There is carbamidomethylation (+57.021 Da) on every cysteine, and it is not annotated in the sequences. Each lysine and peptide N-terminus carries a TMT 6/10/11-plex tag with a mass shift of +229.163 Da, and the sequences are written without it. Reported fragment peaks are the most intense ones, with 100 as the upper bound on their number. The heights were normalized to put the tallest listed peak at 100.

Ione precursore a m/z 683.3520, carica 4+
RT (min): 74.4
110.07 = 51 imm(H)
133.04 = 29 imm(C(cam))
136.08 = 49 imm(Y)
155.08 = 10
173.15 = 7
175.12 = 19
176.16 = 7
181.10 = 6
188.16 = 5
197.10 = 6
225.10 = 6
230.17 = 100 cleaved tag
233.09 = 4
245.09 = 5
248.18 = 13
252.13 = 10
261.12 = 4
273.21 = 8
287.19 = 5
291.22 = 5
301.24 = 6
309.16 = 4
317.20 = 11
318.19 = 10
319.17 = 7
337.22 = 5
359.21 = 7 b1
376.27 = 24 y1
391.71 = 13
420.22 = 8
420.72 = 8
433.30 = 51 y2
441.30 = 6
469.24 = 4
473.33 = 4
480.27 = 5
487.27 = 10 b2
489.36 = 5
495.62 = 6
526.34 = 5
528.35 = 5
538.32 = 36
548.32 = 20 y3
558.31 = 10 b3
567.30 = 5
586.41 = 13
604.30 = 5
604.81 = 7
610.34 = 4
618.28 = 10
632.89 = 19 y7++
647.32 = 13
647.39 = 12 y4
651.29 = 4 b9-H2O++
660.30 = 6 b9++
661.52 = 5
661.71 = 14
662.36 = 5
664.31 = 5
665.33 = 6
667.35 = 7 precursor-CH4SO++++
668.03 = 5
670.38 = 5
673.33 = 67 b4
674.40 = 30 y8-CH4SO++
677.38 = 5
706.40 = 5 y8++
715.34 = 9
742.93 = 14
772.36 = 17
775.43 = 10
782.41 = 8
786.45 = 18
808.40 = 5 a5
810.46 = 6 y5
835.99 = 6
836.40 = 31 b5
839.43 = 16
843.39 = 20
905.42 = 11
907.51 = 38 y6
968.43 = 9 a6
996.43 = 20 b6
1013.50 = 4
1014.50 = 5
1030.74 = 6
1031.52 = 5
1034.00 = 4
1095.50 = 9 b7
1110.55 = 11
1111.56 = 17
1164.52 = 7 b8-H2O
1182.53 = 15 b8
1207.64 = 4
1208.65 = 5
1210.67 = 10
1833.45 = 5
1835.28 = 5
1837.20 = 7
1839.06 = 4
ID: EQADYCVSHM[Oxidation]KPYVDGK (prob. 0.99)
Modifications: oxidation on M10; Molecular formula: C111[13C]12H191N26[15N]3O36S2; Intensity explained: 52%; Bonds covered: 16 of 16; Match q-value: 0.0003; Protein's organism: Mus musculus

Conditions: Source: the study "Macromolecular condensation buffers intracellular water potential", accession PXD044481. Organism: Mus musculus. Recorded for this sample: material: primary lung fibroblasts; tmt channels: control, hypoosmotic, hyperosmotic, low temperature, high temperature (duplicates) mixed in one run. Peptides were generated by digestion with trypsin. MS/MS on Q Exactive, fragmentation by HCD.